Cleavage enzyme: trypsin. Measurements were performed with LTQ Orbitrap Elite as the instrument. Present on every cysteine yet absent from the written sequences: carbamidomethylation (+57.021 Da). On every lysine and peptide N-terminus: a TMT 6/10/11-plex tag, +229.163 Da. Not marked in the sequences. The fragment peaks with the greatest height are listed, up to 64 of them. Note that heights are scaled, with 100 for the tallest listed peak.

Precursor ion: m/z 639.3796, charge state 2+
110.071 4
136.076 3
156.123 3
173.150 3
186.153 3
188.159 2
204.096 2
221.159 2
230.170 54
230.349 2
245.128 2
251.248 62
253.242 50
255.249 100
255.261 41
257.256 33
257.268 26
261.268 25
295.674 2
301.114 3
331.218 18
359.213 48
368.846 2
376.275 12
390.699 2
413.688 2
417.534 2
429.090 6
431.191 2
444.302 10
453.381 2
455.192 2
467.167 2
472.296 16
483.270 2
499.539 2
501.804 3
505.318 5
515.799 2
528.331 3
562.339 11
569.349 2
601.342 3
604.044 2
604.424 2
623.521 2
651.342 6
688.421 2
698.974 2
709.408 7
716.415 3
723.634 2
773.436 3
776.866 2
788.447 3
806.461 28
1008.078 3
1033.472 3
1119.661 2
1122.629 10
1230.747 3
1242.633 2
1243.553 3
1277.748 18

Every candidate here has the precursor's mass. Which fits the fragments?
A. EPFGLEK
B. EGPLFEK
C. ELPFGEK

The answer is ELPFGEK, option C. The number of matched b and y ions is 4 for A, 4 for B and 10 for C.

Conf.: 0.99
Ions assigned: 376.275 y1+, 505.318 y2+, 562.339 y3+, 709.408 y4+, 806.461 y5+, 359.213 b1+, 472.296 b2+, 569.349 b3+, 716.415 b4+, 773.436 b5+, 788.447 y5-H2O+, 331.218 a1+, 444.302 a2+, 688.421 a4+, 1277.748 precursor+, 431.191 internal PFGE, 230.170 cleaved tag